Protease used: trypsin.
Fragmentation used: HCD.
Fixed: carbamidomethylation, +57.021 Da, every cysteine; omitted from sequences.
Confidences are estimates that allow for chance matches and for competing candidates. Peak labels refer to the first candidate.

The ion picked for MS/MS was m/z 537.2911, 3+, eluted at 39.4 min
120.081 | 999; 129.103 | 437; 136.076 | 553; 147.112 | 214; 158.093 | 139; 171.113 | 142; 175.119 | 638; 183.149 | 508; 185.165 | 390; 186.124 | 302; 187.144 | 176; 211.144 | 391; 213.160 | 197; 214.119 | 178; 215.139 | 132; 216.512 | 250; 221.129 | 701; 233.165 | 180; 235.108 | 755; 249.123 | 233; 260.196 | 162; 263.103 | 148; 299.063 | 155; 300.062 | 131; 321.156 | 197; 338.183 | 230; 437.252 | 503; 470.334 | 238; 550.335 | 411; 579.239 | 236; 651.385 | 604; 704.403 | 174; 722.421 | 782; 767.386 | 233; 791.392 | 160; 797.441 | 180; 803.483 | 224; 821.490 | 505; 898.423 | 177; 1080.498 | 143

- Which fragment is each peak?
  * 175.119 = y1 +R
* 338.183 = y2 +Y
* 437.252 = y3 +V
* 550.335 = y4 +L
* 651.385 = y5 +T
* 722.421 = y6 +A
* 821.490 = y7 +V
* 249.123 = b2 +TF
* 579.239 = b5 +ENS
* 158.093 = y1-NH3
* 321.156 = y2-NH3
* 704.403 = y6-H2O
* 803.483 = y7-H2O
* 221.129 = a2
* 171.113 = VA internal
* 183.149 = PI-CO internal
* 185.165 = IV-CO internal
* 187.144 = TL-CO internal
* 211.144 = PI internal
* 213.160 = IV internal
* 215.139 = TL internal
* 120.081 = Imm-F
* 136.076 = Imm-Y

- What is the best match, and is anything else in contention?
  TFENSPIVATLVYR
Estimated probability: 99%

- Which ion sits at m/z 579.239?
  m/z 579.239 corresponds to b5, i.e. the first 5 residues (TFENS), charge 1+.